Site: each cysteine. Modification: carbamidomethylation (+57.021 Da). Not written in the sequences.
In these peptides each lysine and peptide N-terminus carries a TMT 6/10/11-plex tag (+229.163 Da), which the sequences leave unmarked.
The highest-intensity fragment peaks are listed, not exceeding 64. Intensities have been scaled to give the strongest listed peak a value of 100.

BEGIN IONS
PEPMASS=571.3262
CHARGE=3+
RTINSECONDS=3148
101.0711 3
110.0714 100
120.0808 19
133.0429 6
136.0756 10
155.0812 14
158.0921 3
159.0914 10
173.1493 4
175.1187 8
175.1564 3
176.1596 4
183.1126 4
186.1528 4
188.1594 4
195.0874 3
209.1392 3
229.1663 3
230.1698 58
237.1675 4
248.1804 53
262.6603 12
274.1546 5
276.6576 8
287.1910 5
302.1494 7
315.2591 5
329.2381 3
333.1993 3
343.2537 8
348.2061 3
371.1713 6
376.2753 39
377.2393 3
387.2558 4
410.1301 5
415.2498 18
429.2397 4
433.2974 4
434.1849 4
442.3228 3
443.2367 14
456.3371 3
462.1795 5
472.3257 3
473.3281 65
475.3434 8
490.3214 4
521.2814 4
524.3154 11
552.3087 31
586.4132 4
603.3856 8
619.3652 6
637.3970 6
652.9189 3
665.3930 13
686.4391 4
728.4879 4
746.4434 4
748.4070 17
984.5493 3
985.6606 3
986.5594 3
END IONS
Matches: {"GQHLPGFCLPK": "99%"}
Molecular formula: C73[13C]8H128N18[15N]2O18S
Share of listed intensity explained: 63%
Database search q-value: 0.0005
Protein: GCN1 activator of EIF2AK4 (GCN1, I3KG97)
Protein's organism: Oreochromis niloticus
Order taken from the database: P5-F7
Peaks accounted for: imm(Q) at 101.0711; imm(H) at 110.0714; imm(F) at 120.0808; imm(C(cam)) at 133.0429; internal PG at 155.0812; cleaved tag at 230.1698; y2 2+ at 237.1675; b3 2+ at 276.6576; b1 at 287.1910; internal PGF at 302.1494; b4 2+ at 333.1993; internal CLP at 371.1713; y1 at 376.2753; a2 at 387.2558; b2 at 415.2498; internal PGFC at 462.1795; y2 at 473.3281; a3 at 524.3154; b3 at 552.3087; y3 at 586.4132; a4 at 637.3970; b4 at 665.3930; y4 at 746.4434

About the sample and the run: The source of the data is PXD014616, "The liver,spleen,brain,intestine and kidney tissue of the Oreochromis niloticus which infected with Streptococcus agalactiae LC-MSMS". The sample was taken from Oreochromis niloticus niloticus. Conditions of this sample: fraction: 10. The digest was prepared with trypsin. Spectra were acquired by HCD fragmentation; the instrument was Q Exactive.